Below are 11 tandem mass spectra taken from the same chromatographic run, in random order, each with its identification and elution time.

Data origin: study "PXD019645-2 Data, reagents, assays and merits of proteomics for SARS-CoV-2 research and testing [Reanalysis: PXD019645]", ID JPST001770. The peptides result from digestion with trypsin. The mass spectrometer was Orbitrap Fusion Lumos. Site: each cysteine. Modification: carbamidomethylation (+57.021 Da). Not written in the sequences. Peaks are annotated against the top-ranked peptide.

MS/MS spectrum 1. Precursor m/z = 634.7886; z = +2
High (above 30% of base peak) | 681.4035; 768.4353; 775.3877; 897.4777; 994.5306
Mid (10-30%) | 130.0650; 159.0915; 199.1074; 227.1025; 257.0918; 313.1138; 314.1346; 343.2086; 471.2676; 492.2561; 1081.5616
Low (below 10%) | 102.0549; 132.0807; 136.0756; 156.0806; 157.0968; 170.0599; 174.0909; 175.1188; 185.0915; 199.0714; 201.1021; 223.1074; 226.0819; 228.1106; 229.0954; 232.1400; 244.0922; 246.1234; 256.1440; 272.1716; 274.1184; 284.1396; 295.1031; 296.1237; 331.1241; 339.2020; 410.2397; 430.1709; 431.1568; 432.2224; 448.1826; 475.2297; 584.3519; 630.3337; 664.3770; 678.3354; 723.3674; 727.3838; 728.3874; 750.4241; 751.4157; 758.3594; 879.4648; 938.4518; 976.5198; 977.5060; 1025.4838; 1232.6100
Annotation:
175.1188 → y1
232.1400 → y2
492.2561 → y4
678.3354 → y5
775.3877 → y6
938.4518 → y7
1025.4838 → y8
244.0922 → b2
331.1241 → b3
475.2297 → y4-17
758.3594 → y6-17
226.0819 → b2-18
313.1138 → b3-18
102.0549 → a1
136.0756 → imm(Y)
159.0915 → imm(W)
Match: ENSYPWPYGR, probability 99%
Further peaks fit a co-eluting peptide: WSPESPLQAPR (2+, m/z 634.33): y2 272.1716, b2 274.1184, y3 343.2086, y4 471.2676, y5 584.3519, y6 681.4035, y7 768.4353, y8 897.4777, y9 994.5306, y10 1081.5616
Eluted at 9.9 min

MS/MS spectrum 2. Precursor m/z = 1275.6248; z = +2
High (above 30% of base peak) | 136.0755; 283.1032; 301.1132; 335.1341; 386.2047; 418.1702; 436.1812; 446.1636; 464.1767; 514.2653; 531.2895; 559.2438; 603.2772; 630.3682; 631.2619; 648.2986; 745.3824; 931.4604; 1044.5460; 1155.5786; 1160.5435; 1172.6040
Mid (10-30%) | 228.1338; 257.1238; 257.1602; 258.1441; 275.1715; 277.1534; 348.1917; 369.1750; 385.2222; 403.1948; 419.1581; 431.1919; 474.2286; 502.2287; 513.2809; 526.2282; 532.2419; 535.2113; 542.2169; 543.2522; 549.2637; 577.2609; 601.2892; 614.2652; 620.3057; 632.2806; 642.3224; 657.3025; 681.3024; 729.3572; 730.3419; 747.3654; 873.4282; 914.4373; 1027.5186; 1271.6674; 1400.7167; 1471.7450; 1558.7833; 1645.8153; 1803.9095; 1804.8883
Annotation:
275.1715 → y2
531.2895 → y4
745.3824 → y6
931.4604 → y7
1044.5460 → y8
1172.6040 → y9
1271.6674 → y10
1400.7167 → y11
1471.7450 → y12
1558.7833 → y13
1645.8153 → y14
301.1132 → b3
464.1767 → b4
577.2609 → b5
648.2986 → b6
747.3654 → b7
257.1602 → y2-18
258.1441 → y2-17
386.2047 → y3-17
513.2809 → y4-18
514.2653 → y4-17
914.4373 → y7-17
1027.5186 → y8-17
1155.5786 → y9-17
283.1032 → b3-18
446.1636 → b4-18
729.3572 → b7-18
730.3419 → b7-17
436.1812 → a4
549.2637 → a5
620.3057 → a6
228.1338 → internal-VQ
257.1238 → internal-QQ
277.1534 → internal-YL
335.1341 → internal-GNY
348.1917 → internal-YLA
543.2522 → internal-QLWD
136.0755 → imm(Y)
Match: EGNYLAVGTSSAEVQLWDVQQQK, probability 99%
Eluted at 13.8 min

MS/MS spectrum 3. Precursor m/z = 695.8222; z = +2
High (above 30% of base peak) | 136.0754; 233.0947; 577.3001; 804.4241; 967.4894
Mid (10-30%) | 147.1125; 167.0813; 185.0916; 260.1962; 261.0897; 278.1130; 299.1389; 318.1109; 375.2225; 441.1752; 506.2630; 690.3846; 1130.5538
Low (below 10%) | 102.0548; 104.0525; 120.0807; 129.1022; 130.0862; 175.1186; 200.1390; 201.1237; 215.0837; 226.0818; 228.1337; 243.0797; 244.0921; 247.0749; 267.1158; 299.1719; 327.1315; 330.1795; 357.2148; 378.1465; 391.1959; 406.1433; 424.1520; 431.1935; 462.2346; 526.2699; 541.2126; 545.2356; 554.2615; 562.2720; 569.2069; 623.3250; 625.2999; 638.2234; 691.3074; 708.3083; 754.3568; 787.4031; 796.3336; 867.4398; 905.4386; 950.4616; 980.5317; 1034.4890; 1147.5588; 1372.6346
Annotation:
147.1125 → y1
260.1962 → y2
375.2225 → y3
506.2630 → y4
577.3001 → y5
690.3846 → y6
804.4241 → y7
967.4894 → y8
1130.5538 → y9
261.0897 → b2
424.1520 → b3
129.1022 → y1-18
130.0862 → y1-17
357.2148 → y3-18
787.4031 → y7-17
950.4616 → y8-17
243.0797 → b2-18
406.1433 → b3-18
569.2069 → b4-18
796.3336 → b6-18
102.0548 → a1
233.0947 → a2
200.1390 → internal-NI-28
228.1337 → internal-NI
247.0749 → internal-MD
278.1130 → internal-YN
299.1389 → internal-YY-28
299.1719 → internal-NIA
318.1109 → internal-AMD
327.1315 → internal-YY
391.1959 → internal-YNI
431.1935 → internal-IAMD
441.1752 → internal-YYN
462.2346 → internal-YNIA
554.2615 → internal-YYNI
104.0525 → imm(M)
136.0754 → imm(Y)
Match: EMYYNIAMDLK, probability 99%
Eluted at 12.8 min

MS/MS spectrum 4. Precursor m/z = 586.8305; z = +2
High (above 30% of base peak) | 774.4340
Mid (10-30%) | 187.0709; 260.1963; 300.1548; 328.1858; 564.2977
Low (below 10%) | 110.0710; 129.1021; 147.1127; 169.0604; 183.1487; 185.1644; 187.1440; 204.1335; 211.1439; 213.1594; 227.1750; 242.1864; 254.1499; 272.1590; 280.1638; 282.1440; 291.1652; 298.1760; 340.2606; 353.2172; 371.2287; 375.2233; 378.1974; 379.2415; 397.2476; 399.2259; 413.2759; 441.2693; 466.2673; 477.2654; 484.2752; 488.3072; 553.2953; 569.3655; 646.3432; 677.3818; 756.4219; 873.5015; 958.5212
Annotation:
147.1127 → y1
204.1335 → y2
291.1652 → y3
378.1974 → y4
477.2654 → y5
564.2977 → y6
677.3818 → y7
774.4340 → y8
873.5015 → y9
187.0709 → b2
300.1548 → b3
399.2259 → b4
129.1021 → y1-18
756.4219 → y8-18
169.0604 → b2-18
282.1440 → b3-18
272.1590 → a3
371.2287 → a4
183.1487 → internal-PL-28
185.1644 → internal-LV-28
211.1439 → internal-PL
213.1594 → internal-LV
280.1638 → internal-PLS-18
298.1760 → internal-PLS
484.2752 → internal-PLSVS
Match: EGLVPLSVSSGK, probability 99%
Eluted at 10.5 min

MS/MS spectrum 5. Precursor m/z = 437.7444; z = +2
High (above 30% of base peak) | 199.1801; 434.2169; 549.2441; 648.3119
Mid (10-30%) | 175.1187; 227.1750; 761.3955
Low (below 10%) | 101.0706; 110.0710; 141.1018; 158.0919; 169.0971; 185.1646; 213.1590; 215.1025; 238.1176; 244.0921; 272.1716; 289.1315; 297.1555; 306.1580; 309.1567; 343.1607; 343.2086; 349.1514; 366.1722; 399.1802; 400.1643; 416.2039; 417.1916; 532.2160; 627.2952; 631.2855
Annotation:
175.1187 → y1
306.1580 → y2
434.2169 → y3
549.2441 → y4
648.3119 → y5
761.3955 → y6
227.1750 → b2
158.0919 → y1-17
289.1315 → y2-17
416.2039 → y3-18
417.1916 → y3-17
532.2160 → y4-17
631.2855 → y5-17
199.1801 → a2
185.1646 → internal-LV-28
213.1590 → internal-LV
215.1025 → internal-VD
244.0921 → internal-DQ
343.1607 → internal-VDQ
101.0706 → imm(Q)
Match: LLVDQMR, probability 99%
Eluted at 8.3 min

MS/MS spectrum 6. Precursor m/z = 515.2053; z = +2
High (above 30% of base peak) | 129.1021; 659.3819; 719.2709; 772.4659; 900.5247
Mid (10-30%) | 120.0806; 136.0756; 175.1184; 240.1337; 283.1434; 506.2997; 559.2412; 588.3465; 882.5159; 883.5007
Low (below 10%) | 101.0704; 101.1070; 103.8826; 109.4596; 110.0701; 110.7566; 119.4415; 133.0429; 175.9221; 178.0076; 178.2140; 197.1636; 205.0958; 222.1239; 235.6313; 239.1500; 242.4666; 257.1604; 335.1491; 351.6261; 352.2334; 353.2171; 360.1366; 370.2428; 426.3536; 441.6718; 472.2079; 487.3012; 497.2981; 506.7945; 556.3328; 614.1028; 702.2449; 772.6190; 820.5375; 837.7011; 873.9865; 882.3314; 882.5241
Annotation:
175.1184 → y1
335.1491 → y2
472.2079 → y3
559.2412 → y4
719.2709 → y5
360.1366 → y5(2+)
882.3314 → y6
441.6718 → y6(2+)
702.2449 → y5-17
351.6261 → y5-17(2+)
283.1434 → a2
110.0701 → imm(H)
120.0806 → imm(F)
133.0429 → imm(C(cam))
136.0756 → imm(Y)
Match: FYCSHCR, probability 99%
Eluted at 2.8 min

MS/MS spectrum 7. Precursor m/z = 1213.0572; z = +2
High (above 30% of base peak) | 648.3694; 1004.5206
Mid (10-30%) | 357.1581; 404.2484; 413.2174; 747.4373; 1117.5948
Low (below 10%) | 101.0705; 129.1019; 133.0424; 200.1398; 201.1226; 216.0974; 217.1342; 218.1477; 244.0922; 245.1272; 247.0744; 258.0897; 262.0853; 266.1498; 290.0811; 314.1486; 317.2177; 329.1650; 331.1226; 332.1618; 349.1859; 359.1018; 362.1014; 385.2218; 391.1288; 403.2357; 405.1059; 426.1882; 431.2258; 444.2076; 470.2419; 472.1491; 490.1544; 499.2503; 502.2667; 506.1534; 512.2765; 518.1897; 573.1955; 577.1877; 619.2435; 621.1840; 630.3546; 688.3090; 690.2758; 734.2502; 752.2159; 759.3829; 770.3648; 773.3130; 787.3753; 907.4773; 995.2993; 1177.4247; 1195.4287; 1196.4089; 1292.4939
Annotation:
218.1477 → y2
317.2177 → y3
404.2484 → y4
648.3694 → y6
747.4373 → y7
1004.5206 → y9
1117.5948 → y10
201.1226 → b2
444.2076 → b4
690.2758 → b6
1195.4287 → b10
129.1019 → y1-18
200.1398 → y2-18
630.3546 → y6-18
773.3130 → b7-18
216.0974 → internal-SQ
217.1342 → internal-PF-28
244.0922 → internal-QD
245.1272 → internal-PF
247.0744 → internal-DM
258.0897 → internal-PC
262.0853 → internal-TC
290.0811 → internal-CE
314.1486 → internal-PFS-18
331.1226 → internal-SQD
332.1618 → internal-PFS
357.1581 → internal-PCV
362.1014 → internal-DMD
391.1288 → internal-TCE
405.1059 → internal-CED
431.2258 → internal-VPFS
470.2419 → internal-LPCV
502.2667 → internal-PFSVA
506.1534 → internal-DTCE
518.1897 → internal-CEDI
688.3090 → internal-PCVPFS
101.0705 → imm(Q)
133.0424 → imm(C(cam))
Match: LSQDMDTCEDILPCVPFSVAK, probability 99%
Eluted at 15.4 min

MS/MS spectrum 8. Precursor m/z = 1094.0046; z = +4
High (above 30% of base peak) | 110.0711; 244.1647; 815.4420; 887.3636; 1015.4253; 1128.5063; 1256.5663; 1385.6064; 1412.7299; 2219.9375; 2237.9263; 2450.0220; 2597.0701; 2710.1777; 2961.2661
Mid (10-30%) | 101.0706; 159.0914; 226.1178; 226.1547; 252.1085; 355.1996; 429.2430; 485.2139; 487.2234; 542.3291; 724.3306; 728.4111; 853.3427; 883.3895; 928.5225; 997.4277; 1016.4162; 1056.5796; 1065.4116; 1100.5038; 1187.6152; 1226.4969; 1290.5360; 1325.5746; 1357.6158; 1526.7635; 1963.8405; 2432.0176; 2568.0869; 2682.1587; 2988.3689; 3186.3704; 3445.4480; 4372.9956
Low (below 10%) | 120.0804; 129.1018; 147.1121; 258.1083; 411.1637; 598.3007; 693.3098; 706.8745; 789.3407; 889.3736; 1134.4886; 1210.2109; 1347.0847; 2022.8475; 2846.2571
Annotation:
147.1121 → y1
244.1647 → y2
429.2430 → y4
542.3291 → y5
728.4111 → y6
815.4420 → y7
928.5225 → y8
1056.5796 → y9
1187.6152 → y10
1412.7299 → y12
706.8745 → y12(2+)
1526.7635 → y13
2988.3689 → y26
487.2234 → b4
887.3636 → b8
1015.4253 → b9
1128.5063 → b10
1256.5663 → b11
1385.6064 → b12
693.3098 → b12(2+)
2237.9263 → b20
2450.0220 → b22
2597.0701 → b23
2710.1777 → b24
2961.2661 → b26
3186.3704 → b28
3445.4480 → b30
129.1018 → y1-18
226.1547 → y2-18
355.1996 → y3-17
2219.9375 → b20-18
2432.0176 → b22-18
1290.5360 → b23-17(2+)
1347.0847 → b24-17(2+)
1100.5038 → a10
1357.6158 → a12
2682.1587 → a24
4372.9956 → p
226.1178 → internal-PQ
252.1085 → internal-HN
258.1083 → internal-QE
411.1637 → internal-SEHG
485.2139 → internal-PQMQ
598.3007 → internal-PQMQI
101.0706 → imm(Q)
110.0711 → imm(H)
120.0804 → imm(F)
159.0914 → imm(W)
Match: ENSRPMGDQIQEPESEHGSEPDFLHNPQMQISWLGQPK, probability 99%
Eluted at 12.3 min

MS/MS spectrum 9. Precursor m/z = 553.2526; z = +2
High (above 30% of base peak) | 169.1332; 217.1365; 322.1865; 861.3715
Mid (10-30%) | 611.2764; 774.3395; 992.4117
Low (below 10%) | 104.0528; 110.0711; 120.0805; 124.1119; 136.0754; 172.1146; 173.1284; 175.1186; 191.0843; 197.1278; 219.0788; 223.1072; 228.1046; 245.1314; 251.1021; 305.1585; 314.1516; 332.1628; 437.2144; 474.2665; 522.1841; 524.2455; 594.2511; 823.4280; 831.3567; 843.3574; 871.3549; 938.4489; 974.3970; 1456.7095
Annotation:
175.1186 → y1
322.1865 → y2
437.2144 → y3
524.2455 → y4
611.2764 → y5
774.3395 → y6
861.3715 → y7
992.4117 → y8
245.1314 → b2
332.1628 → b3
305.1585 → y2-17
594.2511 → y5-17
843.3574 → y7-18
974.3970 → y8-18
314.1516 → b3-18
217.1365 → a2
191.0843 → internal-MS-28
219.0788 → internal-MS
223.1072 → internal-SY-28
251.1021 → internal-SY
104.0528 → imm(M)
120.0805 → imm(F)
136.0754 → imm(Y)
Match: IMSYSSDFR, probability 99%
Eluted at 8.2 min

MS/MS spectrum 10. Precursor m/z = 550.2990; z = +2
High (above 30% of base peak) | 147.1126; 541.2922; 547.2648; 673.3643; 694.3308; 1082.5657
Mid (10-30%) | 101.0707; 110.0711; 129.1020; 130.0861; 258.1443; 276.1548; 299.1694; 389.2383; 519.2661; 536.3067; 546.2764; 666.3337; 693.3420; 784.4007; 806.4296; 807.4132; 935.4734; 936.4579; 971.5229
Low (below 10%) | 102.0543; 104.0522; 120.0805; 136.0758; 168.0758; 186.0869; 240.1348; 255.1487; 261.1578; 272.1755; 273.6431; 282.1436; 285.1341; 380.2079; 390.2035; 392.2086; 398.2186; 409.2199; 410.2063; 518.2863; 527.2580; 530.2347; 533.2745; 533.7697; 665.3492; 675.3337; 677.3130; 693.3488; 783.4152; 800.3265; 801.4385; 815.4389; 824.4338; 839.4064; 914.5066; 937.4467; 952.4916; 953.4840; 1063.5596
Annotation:
147.1126 → y1
276.1548 → y2
389.2383 → y3
536.3067 → y4
673.3643 → y5
914.5066 → y7
971.5229 → y8
186.0869 → b2
299.1694 → b3
824.4338 → b7
953.4840 → b8
129.1020 → y1-18
130.0861 → y1-17
258.1443 → y2-18
783.4152 → y6-18
784.4007 → y6-17
392.2086 → y6-18(2+)
168.0758 → b2-18
282.1436 → b3-17
409.2199 → b4-18
410.2063 → b4-17
546.2764 → b5-18
547.2648 → b5-17
273.6431 → b5-18(2+)
693.3488 → b6-18
694.3308 → b6-17
806.4296 → b7-18
807.4132 → b7-17
935.4734 → b8-18
936.4579 → b8-17
101.0707 → a1
541.2922 → p-18(2+)
261.1578 → internal-FL
285.1341 → internal-HF
390.2035 → internal-FLE
398.2186 → internal-HFL
527.2580 → internal-HFLE
102.0543 → imm(E)
110.0711 → imm(H)
120.0805 → imm(F)
Match: QGLQHFLEK, probability 99%
Eluted at 6.9 min

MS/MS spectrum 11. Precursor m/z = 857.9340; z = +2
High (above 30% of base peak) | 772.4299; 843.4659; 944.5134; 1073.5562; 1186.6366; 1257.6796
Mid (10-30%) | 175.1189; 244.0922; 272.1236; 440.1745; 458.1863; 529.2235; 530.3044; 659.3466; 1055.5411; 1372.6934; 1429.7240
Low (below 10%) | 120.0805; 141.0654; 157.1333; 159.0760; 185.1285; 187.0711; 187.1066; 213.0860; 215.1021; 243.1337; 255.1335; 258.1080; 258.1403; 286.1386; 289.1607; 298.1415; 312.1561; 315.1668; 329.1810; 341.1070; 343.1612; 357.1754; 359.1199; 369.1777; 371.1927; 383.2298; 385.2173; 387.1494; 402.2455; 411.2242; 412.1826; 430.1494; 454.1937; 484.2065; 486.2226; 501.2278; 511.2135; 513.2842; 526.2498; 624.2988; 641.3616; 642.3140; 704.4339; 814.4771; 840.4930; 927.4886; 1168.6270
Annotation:
175.1189 → y1
289.1607 → y2
402.2455 → y3
530.3044 → y4
659.3466 → y5
772.4299 → y6
843.4659 → y7
944.5134 → y8
1073.5562 → y9
1186.6366 → y10
1257.6796 → y11
1372.6934 → y12
1429.7240 → y13
187.0711 → b2
286.1386 → b3
343.1612 → b4
458.1863 → b5
529.2235 → b6
642.3140 → b7
385.2173 → y3-17
927.4886 → y8-17
1055.5411 → y9-18
1168.6270 → y10-18
440.1745 → b5-18
511.2135 → b6-18
624.2988 → b7-18
159.0760 → a2
258.1403 → a3
315.1668 → a4
501.2278 → a6
157.1333 → internal-AL-28
185.1285 → internal-AL
187.1066 → internal-DV-28
215.1021 → internal-DV
243.1337 → internal-LE
244.0922 → internal-GDA
258.1080 → internal-EQ
272.1236 → internal-DVG
357.1754 → internal-GDAL
371.1927 → internal-LEQ
387.1494 → internal-DVGD
Match: ADVGDALETALEQLNR, probability 99%
Eluted at 16.4 min